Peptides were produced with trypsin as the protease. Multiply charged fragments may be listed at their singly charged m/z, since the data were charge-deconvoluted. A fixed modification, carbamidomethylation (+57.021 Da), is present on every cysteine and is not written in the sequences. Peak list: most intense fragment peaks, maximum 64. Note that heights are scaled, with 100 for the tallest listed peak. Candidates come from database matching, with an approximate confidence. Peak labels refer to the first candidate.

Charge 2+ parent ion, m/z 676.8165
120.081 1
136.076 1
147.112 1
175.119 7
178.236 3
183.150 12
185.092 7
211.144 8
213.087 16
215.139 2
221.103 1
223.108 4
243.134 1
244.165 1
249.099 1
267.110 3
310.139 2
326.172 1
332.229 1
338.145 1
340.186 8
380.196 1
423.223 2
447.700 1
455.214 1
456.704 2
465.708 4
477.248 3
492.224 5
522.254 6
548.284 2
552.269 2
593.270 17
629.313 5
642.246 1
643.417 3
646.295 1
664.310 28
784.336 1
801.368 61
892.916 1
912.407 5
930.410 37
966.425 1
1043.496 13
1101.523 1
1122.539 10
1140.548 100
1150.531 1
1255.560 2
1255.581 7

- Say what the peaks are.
  175.119 -> y1, 183.150 -> int. PL-CO, 185.092 -> a2, 211.144 -> int. PL, 213.087 -> b2, 215.139 -> int. LE-CO, 243.134 -> int. LE, 249.099 -> int. EH-H2O, 267.110 -> int. EH, 310.139 -> b3, 326.172 -> int. DPL, 338.145 -> int. EHA, 340.186 -> int. PLE, 380.196 -> int. LEH, 423.223 -> b4, 455.214 -> int. DPLE, 456.704 -> y8-H2O^2, 465.708 -> y8^2, 477.248 -> int. PLEH, 492.224 -> y4, 522.254 -> y9^2, 548.284 -> int. PLEHA, 552.269 -> b5, 593.270 -> y5, 646.295 -> y6-H2O, 664.310 -> y6, 784.336 -> y7-NH3, 801.368 -> y7, 912.407 -> y8-H2O, 930.410 -> y8, 1043.496 -> y9, 1122.539 -> y10-H2O, 1140.548 -> y10, 1255.581 -> y11

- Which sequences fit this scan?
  {"PDPLEHATGMER": "99%"}

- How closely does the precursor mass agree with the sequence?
  The m/z should be 676.8168 in theory, so the error is -0.4 ppm.

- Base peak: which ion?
  The peak at m/z 1140.548 is y10: the last 10 residues (PLEHATGMER), charge 1+.